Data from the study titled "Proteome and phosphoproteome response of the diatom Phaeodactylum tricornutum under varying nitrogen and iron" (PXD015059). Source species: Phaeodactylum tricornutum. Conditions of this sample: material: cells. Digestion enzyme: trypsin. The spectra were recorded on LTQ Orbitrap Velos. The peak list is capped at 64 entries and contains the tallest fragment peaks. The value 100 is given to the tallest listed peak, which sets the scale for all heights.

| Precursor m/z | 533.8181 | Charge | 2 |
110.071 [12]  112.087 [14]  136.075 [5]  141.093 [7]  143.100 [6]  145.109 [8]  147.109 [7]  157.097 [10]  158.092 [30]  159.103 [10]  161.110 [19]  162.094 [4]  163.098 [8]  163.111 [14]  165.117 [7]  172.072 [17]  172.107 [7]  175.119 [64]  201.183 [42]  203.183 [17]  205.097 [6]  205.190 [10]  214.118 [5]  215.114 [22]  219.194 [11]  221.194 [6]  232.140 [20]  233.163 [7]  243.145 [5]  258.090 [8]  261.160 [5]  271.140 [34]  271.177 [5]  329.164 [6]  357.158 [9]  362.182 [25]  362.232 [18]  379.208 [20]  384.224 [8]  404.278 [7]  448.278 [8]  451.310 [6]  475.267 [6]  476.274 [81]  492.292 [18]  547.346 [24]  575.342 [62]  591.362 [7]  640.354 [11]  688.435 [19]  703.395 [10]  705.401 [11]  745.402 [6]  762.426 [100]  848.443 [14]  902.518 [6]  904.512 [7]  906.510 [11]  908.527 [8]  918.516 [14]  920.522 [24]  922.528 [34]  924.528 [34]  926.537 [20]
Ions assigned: [(175.119, "y1"), (232.140, "y2"), (379.208, "y3"), (492.292, "y4"), (591.362, "y5"), (705.401, "y6"), (362.232, "b1"), (476.274, "b2"), (575.342, "b3"), (688.435, "b4"), (158.092, "y1-NH3"), (215.114, "y2-NH3"), (362.182, "y3-NH3"), (475.267, "y4-NH3"), (448.278, "a2"), (547.346, "a3"), (112.087, "Imm-R-NH3")]
Ranking:
1) [iTRAQ8plex]-GNVLFGR 99%
Mods: an iTRAQ 8-plex tag on the N-terminus
Molecular formula: C41[13C]7H79N14[15N]O12
Calculated mass: 1065.6238 Da
Precursor mass error: -2.0 ppm
Backbone bonds with an ion: 6 of 6
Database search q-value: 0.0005
From protein: AAA+ ATPase domain-containing protein (PTTT1_LOCUS43004, A0A8J9SCM1)
Taxon: Phaeodactylum tricornutum